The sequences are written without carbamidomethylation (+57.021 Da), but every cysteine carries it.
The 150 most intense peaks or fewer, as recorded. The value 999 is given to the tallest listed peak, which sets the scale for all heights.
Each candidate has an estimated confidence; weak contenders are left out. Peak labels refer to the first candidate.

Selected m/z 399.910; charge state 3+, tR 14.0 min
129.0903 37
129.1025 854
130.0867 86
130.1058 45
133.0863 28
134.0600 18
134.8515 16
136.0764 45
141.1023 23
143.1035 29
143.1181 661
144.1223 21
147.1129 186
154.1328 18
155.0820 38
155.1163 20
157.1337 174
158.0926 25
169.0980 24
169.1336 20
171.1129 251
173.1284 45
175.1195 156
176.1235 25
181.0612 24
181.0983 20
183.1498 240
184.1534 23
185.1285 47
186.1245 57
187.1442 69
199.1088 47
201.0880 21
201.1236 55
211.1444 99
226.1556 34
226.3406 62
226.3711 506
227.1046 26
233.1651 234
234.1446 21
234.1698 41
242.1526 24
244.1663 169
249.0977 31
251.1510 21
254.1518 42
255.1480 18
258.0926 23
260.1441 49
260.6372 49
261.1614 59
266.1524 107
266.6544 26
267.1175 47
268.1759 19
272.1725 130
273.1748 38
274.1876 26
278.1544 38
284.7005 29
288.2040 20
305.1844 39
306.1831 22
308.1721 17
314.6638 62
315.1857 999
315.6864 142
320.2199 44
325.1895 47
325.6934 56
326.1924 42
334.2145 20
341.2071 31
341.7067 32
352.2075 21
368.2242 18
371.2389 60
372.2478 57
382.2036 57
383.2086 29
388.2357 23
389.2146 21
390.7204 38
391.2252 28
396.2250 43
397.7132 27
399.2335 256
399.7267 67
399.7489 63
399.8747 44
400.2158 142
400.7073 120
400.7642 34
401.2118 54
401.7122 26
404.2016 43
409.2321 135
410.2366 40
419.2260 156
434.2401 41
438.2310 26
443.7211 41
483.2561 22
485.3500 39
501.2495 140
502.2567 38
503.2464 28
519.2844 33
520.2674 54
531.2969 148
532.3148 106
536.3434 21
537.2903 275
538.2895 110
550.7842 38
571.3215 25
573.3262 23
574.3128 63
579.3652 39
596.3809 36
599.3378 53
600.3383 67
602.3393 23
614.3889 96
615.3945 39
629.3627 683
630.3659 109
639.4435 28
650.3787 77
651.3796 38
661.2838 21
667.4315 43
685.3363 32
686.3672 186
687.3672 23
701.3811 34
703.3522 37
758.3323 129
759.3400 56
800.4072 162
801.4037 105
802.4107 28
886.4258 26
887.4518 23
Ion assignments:
y1 +K	147.1129
y2 +M	278.1544
y4 +GV	434.2401
y5 +P	531.2969
y5²⁺	266.1524
y6 +A	602.3393
b2²⁺ +KR	143.1035
b4²⁺ +PT	242.1526
b5 +L	596.3809
b6 +A	667.4315
b6²⁺	334.2145
y1-H2O	129.1025
y1-NH3	130.0867
y2-H2O	260.1441
b2-NH3	268.1759
b5-NH3	579.3652
y1-H2O 13C	130.1058
y5²⁺ 13C	266.6544
Top hit: KRPTLAPGVMK, probability 0.90
Monoisotopic mass: 1196.7063 Da
Matched intensity: 15%
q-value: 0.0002
From protein: Brefeldin A-inhibited guanine nucleotide-exchange protein 3 (ARFGEF3, Q5TH69)
Protein positions: 756-766
Organism: Homo sapiens
Precursor neutral mass: 1196.708 Da
Order taken from the database: K1-R2, P3-T4, G8-V9

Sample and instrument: The sample originates from Homo sapiens. Sample conditions: strain: MCF7; material: cells; extract: pan-14-3-3 immunoprecipitation. The digest was prepared with trypsin. The fragmentation method was HCD, and the measurements were made on Orbitrap Exploris 480.